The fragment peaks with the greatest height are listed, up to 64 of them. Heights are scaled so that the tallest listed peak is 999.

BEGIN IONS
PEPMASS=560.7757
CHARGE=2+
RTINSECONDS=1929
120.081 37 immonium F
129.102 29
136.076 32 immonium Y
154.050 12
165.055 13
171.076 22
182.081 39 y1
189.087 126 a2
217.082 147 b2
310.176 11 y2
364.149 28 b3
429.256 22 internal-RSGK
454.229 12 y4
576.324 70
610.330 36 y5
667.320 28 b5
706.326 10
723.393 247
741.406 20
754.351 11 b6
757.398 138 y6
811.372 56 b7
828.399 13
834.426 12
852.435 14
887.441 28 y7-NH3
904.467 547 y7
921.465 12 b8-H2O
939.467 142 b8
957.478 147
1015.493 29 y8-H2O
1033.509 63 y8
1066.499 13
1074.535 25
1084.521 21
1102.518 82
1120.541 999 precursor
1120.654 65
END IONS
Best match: SEFFRSGKY 99%
Modifications: none
Calculated monoisotopic mass: 1119.5349 Da
Error: +1.7 ppm
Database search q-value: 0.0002
Taxon: Homo sapiens
Precursor neutral mass: 1119.537 Da
Residues whose order the peaks leave open: none

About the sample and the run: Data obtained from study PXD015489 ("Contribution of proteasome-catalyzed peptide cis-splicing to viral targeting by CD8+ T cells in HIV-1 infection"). Sample organism: Homo sapiens. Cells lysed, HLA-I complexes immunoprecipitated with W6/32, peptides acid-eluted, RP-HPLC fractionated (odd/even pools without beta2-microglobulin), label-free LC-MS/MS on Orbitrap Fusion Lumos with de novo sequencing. The sample: strain: C8166; material: T cell line cells; treatment: HIV-1 IIIB infection; extract: HLA class I-bound peptides (W6/32 immunoprecipitation). These peptides were analyzed without prior protease digestion. The instrument was Orbitrap Fusion Lumos.